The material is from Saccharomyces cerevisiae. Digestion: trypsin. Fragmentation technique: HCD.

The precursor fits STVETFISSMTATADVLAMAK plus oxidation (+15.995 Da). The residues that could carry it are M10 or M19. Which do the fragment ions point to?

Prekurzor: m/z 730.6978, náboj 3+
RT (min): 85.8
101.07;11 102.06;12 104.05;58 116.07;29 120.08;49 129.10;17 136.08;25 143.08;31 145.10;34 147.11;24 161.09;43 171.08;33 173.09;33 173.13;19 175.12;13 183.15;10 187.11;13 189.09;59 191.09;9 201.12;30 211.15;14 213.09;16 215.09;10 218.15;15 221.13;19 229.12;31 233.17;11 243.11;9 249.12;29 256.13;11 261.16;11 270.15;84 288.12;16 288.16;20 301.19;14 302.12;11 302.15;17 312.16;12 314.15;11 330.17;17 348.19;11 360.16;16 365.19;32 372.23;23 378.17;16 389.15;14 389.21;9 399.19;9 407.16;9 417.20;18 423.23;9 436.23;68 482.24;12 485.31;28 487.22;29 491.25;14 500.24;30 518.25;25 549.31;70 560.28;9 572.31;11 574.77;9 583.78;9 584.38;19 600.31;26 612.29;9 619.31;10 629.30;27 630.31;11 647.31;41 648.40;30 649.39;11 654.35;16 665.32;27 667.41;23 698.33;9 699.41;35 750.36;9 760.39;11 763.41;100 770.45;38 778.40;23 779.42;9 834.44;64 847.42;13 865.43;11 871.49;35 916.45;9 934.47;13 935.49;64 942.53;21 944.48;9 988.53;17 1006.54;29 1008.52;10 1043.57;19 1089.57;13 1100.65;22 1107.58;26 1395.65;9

M19 fits y4 at 436.23, y5 at 549.31 and y7 at 763.41; the alternative, M10, fails to. The site is M19, that is, STVETFISSMTATADVLAM[+15.9949]AK.

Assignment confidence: 0.99
Peak identities: 102.06: E immonium, 104.05: M immonium, 120.08: F immonium, 129.10: y1-H2O, 145.10: int. TA-CO, 147.11: y1, 161.09: a2, 171.08: b2-H2O, 173.09: int. TA, 189.09: b2, 201.12: y2-NH3, 218.15: y2, 221.13: int. TF-CO, 229.12: int. VE, 233.17: int. FI-CO, 249.12: int. TF, 261.16: int. FI, 270.15: b3-H2O, 288.12: int. TAD, 288.16: b3, 301.19: y3-CH4SO, 312.16: int. TVE-H2O, 330.17: int. TVE, 348.19: int. FIS, 360.16: int. ETF-H2O, 365.19: y3, 372.23: y4-CH4SO, 378.17: int. ETF, 389.21: a4, 399.19: b4-H2O, 407.16: int. SSMT, 417.20: b4, 436.23: y4, 485.31: y5-CH4SO, 491.25: int. ETFI, 500.24: b5-H2O, 518.25: b5, 549.31: y5, 584.38: y6-CH4SO, 647.31: b6-H2O, 665.32: b6, 698.33: y14-NH3 2+, 699.41: y7-CH4SO, 760.39: b7-H2O, 763.41: y7, 770.45: y8-CH4SO, 778.40: b7, 834.44: y8, 847.42: b8-H2O, 865.43: b8, 871.49: y9-CH4SO, 934.47: b9-H2O, 935.49: y9, 942.53: y10-CH4SO, 988.53: y10-H2O, 1006.54: y10, 1089.57: y11-H2O, 1107.58: y11, 1395.65: y14-NH3